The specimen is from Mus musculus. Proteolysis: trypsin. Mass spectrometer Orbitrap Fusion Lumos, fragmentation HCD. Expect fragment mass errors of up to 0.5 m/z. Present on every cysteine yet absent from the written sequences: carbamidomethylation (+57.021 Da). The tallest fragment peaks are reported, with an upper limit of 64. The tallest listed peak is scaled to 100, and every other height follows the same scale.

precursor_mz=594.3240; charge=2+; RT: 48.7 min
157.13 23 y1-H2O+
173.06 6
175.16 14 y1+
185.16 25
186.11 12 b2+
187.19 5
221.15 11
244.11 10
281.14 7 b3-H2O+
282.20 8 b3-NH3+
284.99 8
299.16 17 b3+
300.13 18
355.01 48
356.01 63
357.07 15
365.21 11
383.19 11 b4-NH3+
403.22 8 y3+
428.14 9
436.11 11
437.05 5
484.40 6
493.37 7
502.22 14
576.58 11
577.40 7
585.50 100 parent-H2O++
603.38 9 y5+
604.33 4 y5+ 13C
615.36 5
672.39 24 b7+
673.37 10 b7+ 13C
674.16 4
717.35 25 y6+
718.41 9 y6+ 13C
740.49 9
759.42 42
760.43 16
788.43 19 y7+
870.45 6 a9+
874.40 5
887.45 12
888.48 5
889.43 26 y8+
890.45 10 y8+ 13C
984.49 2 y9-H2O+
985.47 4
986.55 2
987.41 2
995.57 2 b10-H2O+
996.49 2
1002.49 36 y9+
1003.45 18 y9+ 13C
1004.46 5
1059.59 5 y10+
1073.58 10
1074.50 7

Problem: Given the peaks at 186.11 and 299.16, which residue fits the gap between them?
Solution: The gap comes to 113.05. The residue that fits is leucine or isoleucine (L/I), residue mass 113.08.

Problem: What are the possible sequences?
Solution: QGLTANSLLDR
Match probability: 0.99
Alternative assignments: nothing close

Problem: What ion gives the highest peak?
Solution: m/z 585.50 is assigned as parent-H2O++, that is, the whole peptide after loss of water.

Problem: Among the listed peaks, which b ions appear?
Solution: b2, b3 and b7.

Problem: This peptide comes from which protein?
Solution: Bridge-like lipid transfer protein family member 1 (Bltp1, A2AAE1), residues 1561 to 1571.